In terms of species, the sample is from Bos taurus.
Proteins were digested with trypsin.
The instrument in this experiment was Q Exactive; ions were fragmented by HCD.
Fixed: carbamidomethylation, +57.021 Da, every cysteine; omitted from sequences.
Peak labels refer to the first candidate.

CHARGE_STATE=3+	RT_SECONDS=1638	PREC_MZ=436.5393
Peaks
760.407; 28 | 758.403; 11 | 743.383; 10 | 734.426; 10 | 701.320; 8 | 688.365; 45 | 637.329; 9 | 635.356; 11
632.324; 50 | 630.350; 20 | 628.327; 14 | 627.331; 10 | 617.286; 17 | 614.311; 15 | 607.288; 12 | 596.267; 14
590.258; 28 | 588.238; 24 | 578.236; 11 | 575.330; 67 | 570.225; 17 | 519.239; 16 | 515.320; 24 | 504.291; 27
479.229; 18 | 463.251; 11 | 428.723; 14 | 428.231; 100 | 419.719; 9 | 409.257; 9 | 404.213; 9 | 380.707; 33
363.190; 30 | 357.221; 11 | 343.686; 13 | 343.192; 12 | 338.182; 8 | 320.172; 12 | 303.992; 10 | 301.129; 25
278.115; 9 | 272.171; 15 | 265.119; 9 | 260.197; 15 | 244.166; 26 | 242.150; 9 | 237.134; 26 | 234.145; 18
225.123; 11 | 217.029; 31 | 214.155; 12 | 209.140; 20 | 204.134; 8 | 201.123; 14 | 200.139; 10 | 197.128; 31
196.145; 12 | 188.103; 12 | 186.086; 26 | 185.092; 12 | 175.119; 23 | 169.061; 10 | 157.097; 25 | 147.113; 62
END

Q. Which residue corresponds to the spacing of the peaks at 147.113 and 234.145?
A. Gap of 87.032 observed, consistent with residue mass 87.032 for serine (S).

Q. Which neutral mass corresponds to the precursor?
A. Evaluating 3 × (m/z − 1.00728) gives 1306.596 Da.

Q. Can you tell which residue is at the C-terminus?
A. K, lysine.

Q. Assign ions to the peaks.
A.
ion	m/z
y1+	147.113
y2+	234.145
y4+	479.229
y5+	607.288
b2+	301.129
b5+	588.238
b6+	701.320
y5-NH3+	590.258
b5-H2O+	570.225

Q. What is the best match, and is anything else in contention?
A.
* YHAESLQNMSK (0.99)

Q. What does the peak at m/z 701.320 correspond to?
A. m/z 701.320, ion b6+, the first 6 residues (YHAESL), charge 1+.

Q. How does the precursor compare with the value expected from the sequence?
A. The computed m/z is 436.5398; the error is therefore -1.2 ppm.